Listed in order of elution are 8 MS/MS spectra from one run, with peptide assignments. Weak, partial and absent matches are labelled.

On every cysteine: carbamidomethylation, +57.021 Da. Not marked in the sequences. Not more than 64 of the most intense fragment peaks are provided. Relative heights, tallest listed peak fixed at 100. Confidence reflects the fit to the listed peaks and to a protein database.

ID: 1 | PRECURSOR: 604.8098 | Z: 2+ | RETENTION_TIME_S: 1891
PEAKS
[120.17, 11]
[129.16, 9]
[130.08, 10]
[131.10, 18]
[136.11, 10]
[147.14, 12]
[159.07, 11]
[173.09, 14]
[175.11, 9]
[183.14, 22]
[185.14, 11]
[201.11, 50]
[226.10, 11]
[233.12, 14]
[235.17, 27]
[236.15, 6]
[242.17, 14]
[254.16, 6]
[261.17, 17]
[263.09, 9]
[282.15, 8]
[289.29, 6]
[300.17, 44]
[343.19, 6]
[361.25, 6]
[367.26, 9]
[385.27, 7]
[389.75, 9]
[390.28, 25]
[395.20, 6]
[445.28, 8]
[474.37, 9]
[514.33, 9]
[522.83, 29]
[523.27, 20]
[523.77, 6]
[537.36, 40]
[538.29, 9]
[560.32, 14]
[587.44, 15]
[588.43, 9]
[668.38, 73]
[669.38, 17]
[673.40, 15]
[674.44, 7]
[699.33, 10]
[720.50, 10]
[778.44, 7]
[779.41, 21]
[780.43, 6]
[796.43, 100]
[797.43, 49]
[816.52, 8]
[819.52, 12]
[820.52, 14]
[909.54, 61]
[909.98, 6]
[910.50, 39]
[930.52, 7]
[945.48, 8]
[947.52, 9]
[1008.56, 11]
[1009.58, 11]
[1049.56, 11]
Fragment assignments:
* 796.43 = y6
* 668.38 = y5
* 909.54 = y7
* 201.11 = b2
* 797.43 = y6 isotope
* 300.17 = b3
* 537.36 = y4
* 390.28 = y3
* 183.14 = b2-H2O
* 779.41 = y6-NH3
* 523.27 = b5-H2O
* 669.38 = y5 isotope
* 173.09 = a2
* 819.52 = b7
* 120.17 = F immonium
* 1008.56 = y8
* 175.11 = y1
* 538.29 = y4 isotope
* 282.15 = b3-H2O
* 778.44 = y6-H2O
* 385.27 = a4
* 395.20 = b4-H2O
* 780.43 = y6-NH3 isotope
* 289.29 = y2
Assignment: EAVIQMFTNR (99%)
Formula: C52H85N15O16S; Mass error: +2.6 ppm; Order taken from the database: E1-A2

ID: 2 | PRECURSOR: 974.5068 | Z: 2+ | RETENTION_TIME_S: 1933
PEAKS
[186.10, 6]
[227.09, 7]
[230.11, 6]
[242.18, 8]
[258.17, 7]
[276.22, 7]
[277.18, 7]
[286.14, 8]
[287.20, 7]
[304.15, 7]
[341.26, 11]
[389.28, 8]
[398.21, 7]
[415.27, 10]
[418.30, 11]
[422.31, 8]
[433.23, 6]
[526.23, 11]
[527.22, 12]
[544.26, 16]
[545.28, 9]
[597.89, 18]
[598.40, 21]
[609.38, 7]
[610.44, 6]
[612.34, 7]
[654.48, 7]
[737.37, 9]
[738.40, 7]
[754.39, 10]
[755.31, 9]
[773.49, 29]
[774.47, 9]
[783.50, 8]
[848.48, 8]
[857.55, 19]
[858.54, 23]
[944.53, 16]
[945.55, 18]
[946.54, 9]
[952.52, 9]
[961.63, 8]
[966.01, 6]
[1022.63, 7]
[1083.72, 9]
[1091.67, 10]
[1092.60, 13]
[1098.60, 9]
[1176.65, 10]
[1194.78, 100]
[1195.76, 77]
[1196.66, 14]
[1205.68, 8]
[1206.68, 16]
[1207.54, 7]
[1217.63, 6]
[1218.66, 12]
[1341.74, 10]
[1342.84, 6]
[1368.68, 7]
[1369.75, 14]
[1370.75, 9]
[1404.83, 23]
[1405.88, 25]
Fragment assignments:
* 1194.78 = y11
* 1195.76 = y11 isotope
* 773.49 = y7
* 1404.83 = y13
* 597.89 = y11++
* 544.26 = b5
* 527.22 = b5-NH3
* 526.23 = b5-H2O
* 754.39 = b7
* 415.27 = b4
* 1176.65 = y11-H2O
* 1341.74 = b13-H2O
* 774.47 = y7 isotope
* 737.37 = b7-NH3
* 654.48 = y12++
* 398.21 = b4-NH3
* 1342.84 = b13-H2O isotope
* 230.11 = b2
Assignment: DNGQEPIPPNIPSEIISK (90%)
Formula: C85H138N22O30; Mass error: +2.1 ppm; Order taken from the database: D1-N2, G3-Q4, P8-I11, P12-K18

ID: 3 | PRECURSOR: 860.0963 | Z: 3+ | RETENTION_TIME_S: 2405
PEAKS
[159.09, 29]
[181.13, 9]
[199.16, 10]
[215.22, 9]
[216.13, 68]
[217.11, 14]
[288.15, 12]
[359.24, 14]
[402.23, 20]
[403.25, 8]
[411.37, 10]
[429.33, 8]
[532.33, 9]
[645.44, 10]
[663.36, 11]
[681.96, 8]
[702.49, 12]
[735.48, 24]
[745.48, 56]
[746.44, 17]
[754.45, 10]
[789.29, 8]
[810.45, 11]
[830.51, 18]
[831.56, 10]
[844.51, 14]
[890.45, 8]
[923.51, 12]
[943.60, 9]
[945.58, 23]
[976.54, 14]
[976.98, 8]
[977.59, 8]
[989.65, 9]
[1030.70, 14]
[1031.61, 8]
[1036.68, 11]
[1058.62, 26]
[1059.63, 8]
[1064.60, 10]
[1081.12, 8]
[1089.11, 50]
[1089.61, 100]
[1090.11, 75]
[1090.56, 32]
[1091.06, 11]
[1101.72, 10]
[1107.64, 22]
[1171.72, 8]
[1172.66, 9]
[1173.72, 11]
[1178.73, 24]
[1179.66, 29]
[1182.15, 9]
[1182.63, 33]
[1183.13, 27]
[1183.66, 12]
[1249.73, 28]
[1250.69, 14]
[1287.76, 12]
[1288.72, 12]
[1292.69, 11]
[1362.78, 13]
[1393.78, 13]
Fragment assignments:
* 216.13 = b2
* 1089.11 = y20++
* 159.09 = W immonium
* 402.23 = b3
* 830.51 = y7
* 1030.70 = y9
* 1288.72 = y12 isotope
* 1287.76 = y12
* 702.49 = y6
* 1101.72 = y10
* 1064.60 = b9
* 831.56 = y7 isotope
* 199.16 = b2-NH3
* 1172.66 = y11
* 943.60 = y8
* 1182.15 = y21++
* 1031.61 = y9 isotope
Assignment: SQWPEYSADKVDAASIQAEELLK (90%)
Formula: C114H176N28O40; Mass error: +2.8 ppm; Order taken from the database: S1-Q2, P4-D9, K10-V11, A18-K23

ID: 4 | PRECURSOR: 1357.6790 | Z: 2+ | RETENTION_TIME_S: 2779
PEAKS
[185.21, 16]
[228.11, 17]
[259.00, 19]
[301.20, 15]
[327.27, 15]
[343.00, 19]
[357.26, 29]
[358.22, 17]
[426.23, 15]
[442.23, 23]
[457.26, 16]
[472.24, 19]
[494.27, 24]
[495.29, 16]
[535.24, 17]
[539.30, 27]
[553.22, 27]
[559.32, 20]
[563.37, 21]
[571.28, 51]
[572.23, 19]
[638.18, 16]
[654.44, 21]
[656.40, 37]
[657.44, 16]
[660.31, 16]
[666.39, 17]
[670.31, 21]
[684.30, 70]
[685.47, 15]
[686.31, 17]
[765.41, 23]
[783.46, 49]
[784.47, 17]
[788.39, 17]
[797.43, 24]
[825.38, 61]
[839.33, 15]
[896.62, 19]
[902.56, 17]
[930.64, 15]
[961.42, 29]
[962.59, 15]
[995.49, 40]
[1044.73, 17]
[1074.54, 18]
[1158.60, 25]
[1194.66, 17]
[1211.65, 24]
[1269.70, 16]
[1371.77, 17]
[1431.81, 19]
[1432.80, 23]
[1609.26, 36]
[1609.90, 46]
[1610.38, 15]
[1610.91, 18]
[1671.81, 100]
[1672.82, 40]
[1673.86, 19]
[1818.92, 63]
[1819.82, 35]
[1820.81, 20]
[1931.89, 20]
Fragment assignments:
* 1671.81 = y15
* 684.30 = b7
* 1818.92 = y16
* 825.38 = y7
* 571.28 = b6
* 783.46 = b8
* 995.49 = y9
* 1672.82 = y15 isotope
* 656.40 = a7
* 1819.82 = y16 isotope
* 553.22 = b6-H2O
* 1158.60 = y10
* 494.27 = y4
* 765.41 = b8-H2O
* 1931.89 = y17
* 572.23 = b6 isotope
* 896.62 = b9
* 784.47 = b8 isotope
* 666.39 = b7-H2O
* 457.26 = b4
* 185.21 = a2
* 685.47 = b7 isotope
Assignment: VIEDGGIVIFPTDTVYGIGCNPYSK (90%)
Formula: C123H188N28O39S; Mass error: +4.6 ppm; Order taken from the database: V1-D4, P11-V15, G17-I18, G19-N21, P22-K25

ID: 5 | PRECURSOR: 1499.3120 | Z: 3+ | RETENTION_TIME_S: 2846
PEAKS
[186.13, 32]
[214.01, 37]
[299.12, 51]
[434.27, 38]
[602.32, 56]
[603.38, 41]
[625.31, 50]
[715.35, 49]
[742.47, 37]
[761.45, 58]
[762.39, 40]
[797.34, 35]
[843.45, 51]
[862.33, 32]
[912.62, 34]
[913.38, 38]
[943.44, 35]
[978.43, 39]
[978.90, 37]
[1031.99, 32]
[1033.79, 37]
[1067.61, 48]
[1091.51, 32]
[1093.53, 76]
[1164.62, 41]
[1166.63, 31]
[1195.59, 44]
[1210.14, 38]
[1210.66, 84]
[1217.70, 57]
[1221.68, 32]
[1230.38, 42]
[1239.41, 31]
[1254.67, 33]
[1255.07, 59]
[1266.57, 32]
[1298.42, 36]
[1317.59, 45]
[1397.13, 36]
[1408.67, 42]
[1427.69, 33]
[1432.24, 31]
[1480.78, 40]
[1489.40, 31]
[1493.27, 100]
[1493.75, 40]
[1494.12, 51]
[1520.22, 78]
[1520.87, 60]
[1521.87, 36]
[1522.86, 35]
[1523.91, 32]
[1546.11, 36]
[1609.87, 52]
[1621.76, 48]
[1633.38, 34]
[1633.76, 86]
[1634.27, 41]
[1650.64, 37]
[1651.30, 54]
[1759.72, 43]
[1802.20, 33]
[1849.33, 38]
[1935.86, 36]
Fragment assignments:
* 1493.27 = parent-H2O+++
* 602.32 = b9++
* 625.31 = y5
* 1849.33 = y31++
Assignment: CRDYGFECDFVADGETEQVIENFRNHTEEEHGIDYSK (60%)

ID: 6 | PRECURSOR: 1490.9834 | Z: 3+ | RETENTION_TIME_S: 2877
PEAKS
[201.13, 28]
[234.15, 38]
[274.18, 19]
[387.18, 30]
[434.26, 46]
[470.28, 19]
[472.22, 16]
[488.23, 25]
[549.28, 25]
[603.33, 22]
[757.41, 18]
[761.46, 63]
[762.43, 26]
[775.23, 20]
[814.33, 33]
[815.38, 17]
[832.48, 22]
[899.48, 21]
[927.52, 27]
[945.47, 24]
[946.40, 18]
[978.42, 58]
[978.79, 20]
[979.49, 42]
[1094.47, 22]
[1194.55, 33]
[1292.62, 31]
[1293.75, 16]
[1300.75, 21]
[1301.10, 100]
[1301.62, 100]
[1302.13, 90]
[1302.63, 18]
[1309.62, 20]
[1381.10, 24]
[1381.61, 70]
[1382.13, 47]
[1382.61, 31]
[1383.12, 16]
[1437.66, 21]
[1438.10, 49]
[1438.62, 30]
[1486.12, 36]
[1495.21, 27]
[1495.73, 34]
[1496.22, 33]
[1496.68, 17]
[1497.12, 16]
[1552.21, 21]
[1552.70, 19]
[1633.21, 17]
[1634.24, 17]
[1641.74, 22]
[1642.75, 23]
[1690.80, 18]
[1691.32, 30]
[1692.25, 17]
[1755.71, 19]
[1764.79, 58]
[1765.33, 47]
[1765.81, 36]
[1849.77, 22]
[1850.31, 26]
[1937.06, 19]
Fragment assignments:
* 761.46 = y7
* 978.42 = y9
* 434.26 = y4
* 234.15 = y2
* 1194.55 = y11
* 814.33 = b9-H2O
* 387.18 = b4
* 201.13 = b2
* 762.43 = y7 isotope
* 549.28 = y5
* 488.23 = b5
* 945.47 = b10
* 1642.75 = y15 isotope
* 603.33 = b6
* 832.48 = b9
* 1641.74 = y15
* 1300.75 = y23++
* 775.23 = b8
* 1309.62 = y12
* 470.28 = b5-H2O
* 1755.71 = y16
* 946.40 = b10 isotope
* 815.38 = b9-H2O isotope
Assignment: LSADTDGDGIFDYLDLCPTRPETYNGFQDTDGCPDDSISK (90%)
Formula: C189H280N48O74S2; Mass error: +4.9 ppm; Order taken from the database: L1-S2, A3-D4, G7-D8, F11-C17, P18-Y24, G26-Q28, T30-D31, G32-C33, P34-D35, S37-I38, S39-K40

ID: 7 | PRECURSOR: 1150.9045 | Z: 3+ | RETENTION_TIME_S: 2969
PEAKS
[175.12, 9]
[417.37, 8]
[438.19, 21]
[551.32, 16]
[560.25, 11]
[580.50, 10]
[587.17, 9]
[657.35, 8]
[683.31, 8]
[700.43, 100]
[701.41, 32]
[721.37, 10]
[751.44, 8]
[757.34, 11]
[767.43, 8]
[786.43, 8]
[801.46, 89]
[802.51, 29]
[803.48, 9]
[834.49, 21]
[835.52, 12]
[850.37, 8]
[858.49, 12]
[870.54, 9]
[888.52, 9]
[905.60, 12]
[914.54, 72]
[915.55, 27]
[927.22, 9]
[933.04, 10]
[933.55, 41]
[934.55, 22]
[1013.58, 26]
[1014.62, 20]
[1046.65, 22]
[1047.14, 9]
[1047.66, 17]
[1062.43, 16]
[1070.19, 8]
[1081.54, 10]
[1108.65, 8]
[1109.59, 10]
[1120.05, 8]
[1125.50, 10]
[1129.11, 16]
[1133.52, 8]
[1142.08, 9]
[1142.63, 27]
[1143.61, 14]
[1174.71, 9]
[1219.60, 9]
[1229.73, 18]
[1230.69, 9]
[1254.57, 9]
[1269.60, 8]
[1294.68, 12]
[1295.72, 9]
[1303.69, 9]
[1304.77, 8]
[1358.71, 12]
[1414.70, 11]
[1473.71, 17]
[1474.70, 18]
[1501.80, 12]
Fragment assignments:
* 700.43 = y6
* 801.46 = y7
* 914.54 = y8
* 933.55 = b9
* 701.41 = y6 isotope
* 802.51 = y7 isotope
* 1142.63 = y10
* 1013.58 = y9
* 1046.65 = b10
* 934.55 = b9 isotope
* 834.49 = b8
* 1014.62 = y9 isotope
* 1229.73 = y11
* 1474.70 = y13 isotope
* 1473.71 = y13
* 1143.61 = y10 isotope
* 1358.71 = y12
* 905.60 = a9
* 1501.80 = b14-H2O
* 835.52 = b8 isotope
* 858.49 = b16-H2O++
* 933.04 = b17++
* 721.37 = b7
* 1219.60 = b22++
* 1047.14 = b19++
* 1174.71 = b11
* 1303.69 = b12
* 1230.69 = y11 isotope
* 175.12 = y1
* 1269.60 = b23++
* 417.37 = y3
* 1304.77 = b12 isotope
* 850.37 = y15-H2O++
Assignment: IGHVNEALVLQETDVDMIDESEVLTPADELR (99%)
Formula: C147H240N38O55S; Mass error: +1.3 ppm; Order taken from the database: I1-A7, T13-M17, P26-D28, E29-L30

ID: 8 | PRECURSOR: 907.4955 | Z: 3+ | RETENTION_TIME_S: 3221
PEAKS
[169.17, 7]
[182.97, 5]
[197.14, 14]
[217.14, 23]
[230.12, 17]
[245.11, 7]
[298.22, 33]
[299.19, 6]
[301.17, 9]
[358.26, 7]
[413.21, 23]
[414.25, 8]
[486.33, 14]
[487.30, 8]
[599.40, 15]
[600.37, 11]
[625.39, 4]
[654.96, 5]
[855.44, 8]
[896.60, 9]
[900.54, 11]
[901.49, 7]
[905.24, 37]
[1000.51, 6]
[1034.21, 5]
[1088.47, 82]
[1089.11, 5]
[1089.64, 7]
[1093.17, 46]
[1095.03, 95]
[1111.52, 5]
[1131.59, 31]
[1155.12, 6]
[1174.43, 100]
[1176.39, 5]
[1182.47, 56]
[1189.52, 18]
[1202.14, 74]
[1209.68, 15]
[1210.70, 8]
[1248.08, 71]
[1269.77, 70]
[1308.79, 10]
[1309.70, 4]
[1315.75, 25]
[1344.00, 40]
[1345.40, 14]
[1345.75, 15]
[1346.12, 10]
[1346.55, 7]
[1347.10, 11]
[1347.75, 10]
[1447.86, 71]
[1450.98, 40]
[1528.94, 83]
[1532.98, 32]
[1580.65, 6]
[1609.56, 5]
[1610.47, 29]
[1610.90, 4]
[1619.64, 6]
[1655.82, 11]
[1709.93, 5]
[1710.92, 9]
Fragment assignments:
* 298.22 = y3-H2O
* 413.21 = y4
* 217.14 = y2
* 230.12 = b2
* 1209.68 = b11
* 900.54 = b8
* 1347.75 = b13-H2O
* 1308.79 = b12
* 896.60 = y8-H2O
* 301.17 = b3
* 414.25 = y4 isotope
* 855.44 = b17++
* 901.49 = b8 isotope
* 1155.12 = b22++
* 654.96 = b12++
* 1089.11 = b21-H2O++
* 1034.21 = b20++
* 1709.93 = b17
* 1610.90 = y16
* 1309.70 = b12 isotope
Assignment: TQAWDGKLPLVVGEGGTPFIQIPVTP (90%)
Formula: C127H198N30O36; Mass error: +2.3 ppm; Order taken from the database: T1-Q2, W4-L8, P9-L10, G13-T17, P18-I20, Q21-I22, P23-V24, T25-P26

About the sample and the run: The biological material was derived from Nitrosopumilus maritimus SCM1. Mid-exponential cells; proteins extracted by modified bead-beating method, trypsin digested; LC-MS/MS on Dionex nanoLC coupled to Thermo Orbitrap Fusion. Experimental condition: strain: SCM1; material: whole cells; medium: trace metal clean medium with 1 mM ammonia. The proteins had been digested by trypsin. Run on Orbitrap Fusion. Fragment masses are of low resolution, good to about 0.5 m/z.